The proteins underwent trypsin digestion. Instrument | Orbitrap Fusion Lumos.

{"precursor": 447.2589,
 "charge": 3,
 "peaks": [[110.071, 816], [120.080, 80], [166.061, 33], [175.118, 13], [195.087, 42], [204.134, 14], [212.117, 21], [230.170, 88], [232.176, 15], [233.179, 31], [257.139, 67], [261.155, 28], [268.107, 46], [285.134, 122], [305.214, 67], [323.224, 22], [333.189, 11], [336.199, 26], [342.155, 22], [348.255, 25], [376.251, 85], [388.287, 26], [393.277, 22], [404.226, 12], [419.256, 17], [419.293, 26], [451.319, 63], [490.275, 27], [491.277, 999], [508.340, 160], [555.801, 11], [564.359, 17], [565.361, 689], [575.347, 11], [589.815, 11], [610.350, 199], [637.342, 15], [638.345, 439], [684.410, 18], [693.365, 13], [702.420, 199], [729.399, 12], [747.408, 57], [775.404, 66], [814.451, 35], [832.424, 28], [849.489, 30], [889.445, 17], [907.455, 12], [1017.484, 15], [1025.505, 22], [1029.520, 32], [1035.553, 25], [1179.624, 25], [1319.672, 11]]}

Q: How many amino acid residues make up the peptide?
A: Residues: 7.

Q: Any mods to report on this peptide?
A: The answer is yes: a TMTpro tag on the N-terminus and a TMTpro tag on K7.

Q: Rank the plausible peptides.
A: [TMTpro]-ADFHGGK[TMTpro], probability 99%

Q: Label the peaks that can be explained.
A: 451.319 (y1) | 508.340 (y2) | 565.361 (y3) | 702.420 (y4) | 849.489 (y5) | 376.251 (b1) | 491.277 (b2) | 638.345 (b3) | 775.404 (b4) | 832.424 (b5) | 889.445 (b6) | 684.410 (y4-H2O) | 348.255 (a1) | 610.350 (a3) | 747.408 (a4) | 195.087 (int. HG) | 257.139 (int. FH-CO) | 285.134 (int. FH) | 342.155 (int. FHG) | 110.071 (immonium H) | 120.080 (immonium F) | 305.214 (intact tag)